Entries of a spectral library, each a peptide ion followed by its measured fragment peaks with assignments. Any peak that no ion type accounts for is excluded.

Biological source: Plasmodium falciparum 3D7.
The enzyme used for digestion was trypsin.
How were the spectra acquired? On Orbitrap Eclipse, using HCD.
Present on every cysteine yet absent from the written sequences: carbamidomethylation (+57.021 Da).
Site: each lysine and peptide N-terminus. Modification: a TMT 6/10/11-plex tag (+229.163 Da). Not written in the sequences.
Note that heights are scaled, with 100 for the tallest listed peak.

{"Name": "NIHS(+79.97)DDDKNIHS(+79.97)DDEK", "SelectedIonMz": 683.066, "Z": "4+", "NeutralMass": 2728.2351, "m_z": [1008.459, 941.452, 902.370, 893.431, 804.393, 796.925, 778.404, 740.383, 735.373, 702.361, 620.345, 594.356, 520.219, 505.318, 504.733, 487.308, 471.230, 457.297, 447.220, 429.302, 389.706, 376.276, 344.213, 316.218, 230.170, 110.071], "y": [9, 16, 3, 5, 27, 11, 6, 25, 11, 4, 17, 7, 3, 28, 6, 6, 16, 26, 5, 14, 5, 58, 31, 5, 100, 54], "annotation": ["b(7)-H3PO4", "y(6)-H3PO4", "y(5)", "b(6)-H3PO4", "y(5)-H3PO4", "b(10)-H3PO4^2", "b(5)-H3PO4", "b(9)-H3PO4^2", "y(4)", "internal DDKN", "y(3)", "b(3)", "y(6)^2", "y(2)", "b(7)-H3PO4^2", "y(2)-H2O", "y(6)-H3PO4^2", "b(2)", "b(6)-H3PO4^2", "a(2)", "b(5)-H3PO4^2", "y(1)", "b(1)", "a(1)", "whole tag", "immonium H"]}
Estimated confidence: secure

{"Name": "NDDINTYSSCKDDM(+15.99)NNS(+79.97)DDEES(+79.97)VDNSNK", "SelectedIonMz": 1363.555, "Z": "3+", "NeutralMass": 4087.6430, "m_z": [1232.591, 1152.533, 1103.550, 1065.502, 1048.486, 1037.505, 994.459, 993.956, 974.508, 936.446, 905.488, 902.439, 884.429, 874.445, 806.419, 801.393, 789.392, 788.411, 773.397, 691.393, 687.350, 674.367, 673.380, 659.356, 577.350, 574.267, 559.339, 557.240, 556.257, 490.318, 473.292, 459.240, 376.275, 344.213, 316.218, 230.170, 230.077, 229.093, 136.076], "y": [2, 2, 3, 3, 2, 3, 4, 2, 3, 2, 3, 5, 4, 3, 7, 13, 1, 2, 3, 17, 7, 3, 2, 3, 9, 60, 2, 3, 2, 9, 3, 21, 16, 11, 6, 100, 3, 3, 2], "annotation": ["y(9)-H3PO4", "b(8)", "y(8)-H3PO4", "b(7)", "b(7)-NH3", "a(7)", "b(13)^2 iso1", "b(13)^2", "y(7)-H3PO4", "b(12)^2", "y(6)", "b(6)", "b(6)-H2O", "a(6)", "y(5)", "b(5)", "y(5)-NH3", "y(5)-H2O", "a(5)", "y(4)", "b(4)", "y(4)-NH3", "y(4)-H2O", "a(4)", "y(3)", "b(3)", "y(3)-H2O", "b(3)-NH3", "b(3)-H2O", "y(2)", "y(2)-NH3", "b(2)", "y(1)", "b(1)", "a(1)", "whole tag", "internal DN", "internal NN", "immonium Y"]}
Estimated confidence: probable

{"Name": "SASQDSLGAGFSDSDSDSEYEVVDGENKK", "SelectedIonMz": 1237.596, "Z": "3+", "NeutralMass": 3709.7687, "m_z": [1247.734, 1148.666, 1103.552, 1046.534, 1033.639, 975.493, 957.487, 918.472, 900.465, 890.477, 847.577, 805.389, 787.379, 777.394, 733.534, 718.357, 658.370, 603.329, 575.336, 517.325, 475.271, 457.261, 447.276, 405.125, 388.239, 376.276, 360.245, 318.093, 317.202, 300.083, 290.098, 289.207, 272.087, 230.170, 136.076, 120.081], "y": [3, 3, 4, 5, 6, 8, 2, 4, 2, 6, 4, 14, 3, 3, 4, 25, 3, 5, 3, 6, 8, 2, 2, 3, 8, 25, 3, 1, 9, 2, 3, 4, 2, 100, 8, 7], "annotation": ["y(7)", "y(6)", "b(10)", "b(9)", "y(5)", "b(8)", "b(8)-H2O", "b(7)", "b(7)-H2O", "a(7)", "y(3)", "b(6)", "b(6)-H2O", "a(6)", "y(2)", "b(5)", "internal GENK", "b(4)", "a(4)", "y(5)^2", "b(3)", "b(3)-H2O", "a(3)", "internal SDSD", "b(2)", "y(1)", "a(2)", "internal DSD", "b(1)", "internal DSD-H2O", "internal SDS", "a(1)", "internal SDS-H2O", "whole tag", "immonium Y", "immonium F"]}
Estimated confidence: secure

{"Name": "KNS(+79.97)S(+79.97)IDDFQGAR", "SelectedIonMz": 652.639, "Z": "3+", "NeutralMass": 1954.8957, "m_z": [990.463, 921.442, 808.357, 693.331, 676.305, 640.818, 619.980, 578.304, 431.237, 414.210, 385.750, 351.239, 303.178, 294.218, 286.151, 230.170, 229.129, 175.119, 158.092, 120.081, 112.087], "y": [10, 10, 17, 33, 4, 5, 6, 60, 6, 5, 19, 17, 8, 12, 9, 100, 6, 30, 16, 18, 5], "annotation": ["y(9)-H3PO4", "y(8)", "y(7)", "y(6)", "y(6)-NH3", "b(7)-H3PO4^2", "parent-H3PO4^3", "y(5)", "y(4)", "y(4)-NH3", "b(3)-H3PO4^2", "b(2)^2", "y(3)", "b(1)^2", "y(3)-NH3", "whole tag", "y(2)-NH3", "y(1)", "y(1)-NH3", "immonium F", "immonium R-NH3"]}
Estimated confidence: secure